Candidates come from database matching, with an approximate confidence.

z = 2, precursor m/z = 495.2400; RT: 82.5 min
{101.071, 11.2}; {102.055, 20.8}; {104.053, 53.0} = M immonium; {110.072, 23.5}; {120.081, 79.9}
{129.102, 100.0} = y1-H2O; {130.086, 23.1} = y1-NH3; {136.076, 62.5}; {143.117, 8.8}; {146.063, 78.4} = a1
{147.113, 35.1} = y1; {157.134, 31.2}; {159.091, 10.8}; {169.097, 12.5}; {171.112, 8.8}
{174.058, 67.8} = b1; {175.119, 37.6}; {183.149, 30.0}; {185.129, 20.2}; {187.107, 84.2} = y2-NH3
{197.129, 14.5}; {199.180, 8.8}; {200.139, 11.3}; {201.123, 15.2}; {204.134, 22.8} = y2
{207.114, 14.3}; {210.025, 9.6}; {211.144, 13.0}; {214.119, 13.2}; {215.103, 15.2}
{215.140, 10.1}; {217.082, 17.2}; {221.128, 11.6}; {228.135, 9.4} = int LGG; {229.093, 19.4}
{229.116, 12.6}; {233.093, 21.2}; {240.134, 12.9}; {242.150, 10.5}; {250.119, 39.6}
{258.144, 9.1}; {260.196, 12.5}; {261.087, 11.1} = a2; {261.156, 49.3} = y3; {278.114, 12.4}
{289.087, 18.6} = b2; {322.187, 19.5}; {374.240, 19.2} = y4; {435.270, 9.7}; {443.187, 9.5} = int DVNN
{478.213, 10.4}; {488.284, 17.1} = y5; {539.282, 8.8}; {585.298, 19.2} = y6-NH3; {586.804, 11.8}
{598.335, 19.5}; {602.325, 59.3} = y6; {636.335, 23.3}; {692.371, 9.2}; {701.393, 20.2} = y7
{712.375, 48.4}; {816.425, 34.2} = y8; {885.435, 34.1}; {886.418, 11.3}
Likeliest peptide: [Acetyl]-MDVNNLGGK (almost certain)
Mods: acetylation on the N-terminus; Molecular formula: C40H68N12O15S; Monoisotopic mass: 988.4648 Da; Error: +0.7 ppm; Bond coverage: 8 of 8; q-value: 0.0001

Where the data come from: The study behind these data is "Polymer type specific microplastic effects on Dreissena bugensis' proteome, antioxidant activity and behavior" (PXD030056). The specimen is from Dreissena rostriformis bugensis. Experimental condition: material: digestive gland. Peptides were generated by digestion with trypsin. Spectra were acquired on Q Exactive HF-X.